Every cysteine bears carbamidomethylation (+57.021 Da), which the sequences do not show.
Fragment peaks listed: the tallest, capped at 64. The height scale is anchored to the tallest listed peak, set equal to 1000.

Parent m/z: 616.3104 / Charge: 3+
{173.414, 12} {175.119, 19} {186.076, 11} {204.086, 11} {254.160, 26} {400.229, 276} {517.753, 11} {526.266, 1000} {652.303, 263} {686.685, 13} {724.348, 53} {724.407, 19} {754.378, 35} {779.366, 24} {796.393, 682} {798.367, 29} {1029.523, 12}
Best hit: RQEAPVDPRPEGDPQR (highly likely, 90%)
PTMs: none | Elemental formula: C76H123N27O27 | Mass error: +0.6 ppm | Share of listed intensity explained: 95% | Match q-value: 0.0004 | Source protein: Endoplasmic reticulum mannosyl-oligosaccharide 1,2-alpha-mannosidase (MAN1B1, Q9UKM7) | Measured neutral mass: 1845.909 Da
What each peak is: 175.119 -> y1, 400.229 -> y3, 798.367 -> y7, 526.266 -> y9(2+), 796.393 -> b7, 724.348 -> b13(2+), 517.753 -> y9-NH3(2+), 779.366 -> b7-NH3, 254.160 -> int. PR, 652.303 -> int. PRPEGD

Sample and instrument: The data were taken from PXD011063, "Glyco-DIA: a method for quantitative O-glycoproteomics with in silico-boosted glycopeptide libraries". The biological source of the sample is Homo sapiens. The sample: material: cells; extract: tryptic digest, VVA lectin enrichment (Tn glycopeptides). Proteins were proteolysed with trypsin. Instrument = Orbitrap Fusion; fragmentation = HCD.